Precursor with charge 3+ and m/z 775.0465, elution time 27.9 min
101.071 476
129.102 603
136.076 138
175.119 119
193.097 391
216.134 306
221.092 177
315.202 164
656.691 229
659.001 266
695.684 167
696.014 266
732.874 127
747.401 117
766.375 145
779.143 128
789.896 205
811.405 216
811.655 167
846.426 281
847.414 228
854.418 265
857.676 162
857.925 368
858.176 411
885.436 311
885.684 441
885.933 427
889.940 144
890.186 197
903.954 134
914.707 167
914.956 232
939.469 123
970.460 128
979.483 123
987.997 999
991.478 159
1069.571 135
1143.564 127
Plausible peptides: {"GYQPALDNPTKFHGLGSYCVR": "99%"}
Share of listed intensity explained: 42% | Bonds covered: 10 of 20 | Protein match: 1-deoxy-D-xylulose-5-phosphate synthase (dxs, B2UMV1) | Location: 290-310 | Organism: Akkermansia muciniphila
Interpreted peaks:
101.071 476 imm(Q)
129.102 603 unassigned
136.076 138 imm(Y)
175.119 119 y1
193.097 391 a2
216.134 306 unassigned
221.092 177 b2
315.202 164 unassigned
656.691 229 unassigned
659.001 266 y18^3+
695.684 167 unassigned
696.014 266 unassigned
732.874 127 y13^2+
747.401 117 unassigned
766.375 145 unassigned
779.143 128 unassigned
789.896 205 y14^2+
811.405 216 b15-H2O^2+
811.655 167 unassigned
846.426 281 unassigned
847.414 228 y15^2+
854.418 265 y8
857.676 162 unassigned
857.925 368 unassigned
858.176 411 unassigned
885.436 311 unassigned
885.684 441 unassigned
885.933 427 unassigned
889.940 144 unassigned
890.186 197 unassigned
903.954 134 y16^2+
914.707 167 unassigned
914.956 232 unassigned
939.469 123 y17^2+
970.460 128 unassigned
979.483 123 y18-NH3^2+
987.997 999 y18^2+
991.478 159 y9
1069.571 135 unassigned
1143.564 127 unassigned

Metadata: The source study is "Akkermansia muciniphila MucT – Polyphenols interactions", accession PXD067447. The sample material stems from Akkermansia muciniphila ATCC BAA-835. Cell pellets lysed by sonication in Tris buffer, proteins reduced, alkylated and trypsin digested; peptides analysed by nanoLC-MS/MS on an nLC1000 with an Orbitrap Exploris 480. Recorded for this sample: strain: MucT (ATCC BAA-835); material: cells; medium: basal medium; treatment: vehicle control; time: 21 h. For digestion, trypsin was used. Setup: Orbitrap Exploris 480, HCD.